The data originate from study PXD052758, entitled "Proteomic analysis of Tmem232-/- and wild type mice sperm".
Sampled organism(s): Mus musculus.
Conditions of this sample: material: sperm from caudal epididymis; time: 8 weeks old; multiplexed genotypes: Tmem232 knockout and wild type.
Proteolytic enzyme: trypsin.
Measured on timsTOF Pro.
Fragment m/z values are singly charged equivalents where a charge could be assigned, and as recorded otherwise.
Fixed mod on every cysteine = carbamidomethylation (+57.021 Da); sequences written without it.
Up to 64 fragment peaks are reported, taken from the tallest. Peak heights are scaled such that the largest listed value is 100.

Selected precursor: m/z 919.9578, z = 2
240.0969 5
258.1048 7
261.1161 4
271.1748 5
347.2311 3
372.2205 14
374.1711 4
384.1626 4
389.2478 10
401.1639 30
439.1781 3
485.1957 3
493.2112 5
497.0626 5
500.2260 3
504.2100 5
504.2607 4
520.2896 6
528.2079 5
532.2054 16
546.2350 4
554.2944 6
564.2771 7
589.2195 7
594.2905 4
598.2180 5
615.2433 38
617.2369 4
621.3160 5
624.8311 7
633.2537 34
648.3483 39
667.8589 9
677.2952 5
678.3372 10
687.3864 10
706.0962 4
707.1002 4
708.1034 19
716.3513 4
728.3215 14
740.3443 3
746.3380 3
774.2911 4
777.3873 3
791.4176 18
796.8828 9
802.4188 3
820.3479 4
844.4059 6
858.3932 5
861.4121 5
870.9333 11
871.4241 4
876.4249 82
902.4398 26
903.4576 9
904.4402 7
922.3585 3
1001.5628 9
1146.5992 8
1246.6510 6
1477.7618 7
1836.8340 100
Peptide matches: {"VFDGSSTSGPLLGKACSR": "90%"}
Formula: C77H127N23O27S
Calculated mass: 1837.8992 Da
Precursor mass error: +1.0 ppm
Share of listed intensity explained: 11%
Cleavages seen: 8 of 17
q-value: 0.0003
Protein match: CUB and zona pellucida-like domain-containing protein 1 (Cuzd1, P70412)
Position in protein: 92-109
Species: Mus musculus
Order not shown by the fragments: V1-F2, G4-S6, T7-G9, P10-L11, A15-R18
Fragment annotation:
- 493.2112: y_4
- 621.3160: y_5
- 678.3372: y_6
- 791.4176: y_7
- 1001.5628: y_9
- 1246.6510: y_12
- 1477.7618: y_15
- 796.8828: y_16++
- 861.4121: y_17-H2O++
- 820.3479: b_9-H2O